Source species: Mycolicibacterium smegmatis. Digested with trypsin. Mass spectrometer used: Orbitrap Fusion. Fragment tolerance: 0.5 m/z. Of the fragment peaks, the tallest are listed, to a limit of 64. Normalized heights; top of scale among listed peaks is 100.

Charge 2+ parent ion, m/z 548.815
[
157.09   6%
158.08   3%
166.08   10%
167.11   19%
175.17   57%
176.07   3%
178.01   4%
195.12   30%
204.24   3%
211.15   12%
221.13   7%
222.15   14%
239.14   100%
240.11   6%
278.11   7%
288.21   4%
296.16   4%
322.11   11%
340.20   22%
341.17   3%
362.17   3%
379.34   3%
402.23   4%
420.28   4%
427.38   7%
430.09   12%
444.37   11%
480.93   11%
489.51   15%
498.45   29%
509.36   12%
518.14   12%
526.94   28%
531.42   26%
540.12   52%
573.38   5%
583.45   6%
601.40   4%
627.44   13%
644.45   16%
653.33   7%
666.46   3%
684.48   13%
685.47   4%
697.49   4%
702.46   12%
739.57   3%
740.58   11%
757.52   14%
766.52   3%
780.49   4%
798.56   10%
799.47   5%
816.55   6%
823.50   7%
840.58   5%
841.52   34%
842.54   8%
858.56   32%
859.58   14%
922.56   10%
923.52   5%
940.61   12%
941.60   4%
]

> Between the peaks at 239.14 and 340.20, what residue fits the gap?
That is a gap of 101.06, so it matches threonine (T) (residue mass 101.05).

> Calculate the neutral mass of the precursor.
The neutral mass is 1095.615 Da, from (m/z − 1.00728) × 2.

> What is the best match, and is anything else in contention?
1) THTLAELRR (99%)

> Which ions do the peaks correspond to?
y1 175.17, y3 444.37, y4 573.38, y5 644.45, y6 757.52, y6(2+) 379.34, y7 858.56, y7(2+) 430.09, y8(2+) 498.45, b2 239.14, b3 340.20, b6 653.33, b7 766.52, b8 922.56, y1-H2O 157.09, y3-NH3 427.38, y5-NH3 627.44, y6-H2O 739.57, y7-H2O 840.58, y7-NH3 841.52, y8-H2O(2+) 489.51, b2-H2O 221.13, b2-NH3 222.15, b3-H2O 322.11, a2 211.15, parent-H2O(2+) 540.12, y7-NH3 M+1 842.54, y7 M+1 859.58, b8 M+1 923.52

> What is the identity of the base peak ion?
The annotation at m/z 239.14 is b2, which stands for the first 2 residues (TH), charge 1+.

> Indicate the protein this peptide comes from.
Lysine--tRNA ligase (lysS1, I7FU37), residues 56 to 64 (shared; other genes: 1).

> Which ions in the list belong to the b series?
b2, b3, b6, b7 and b8.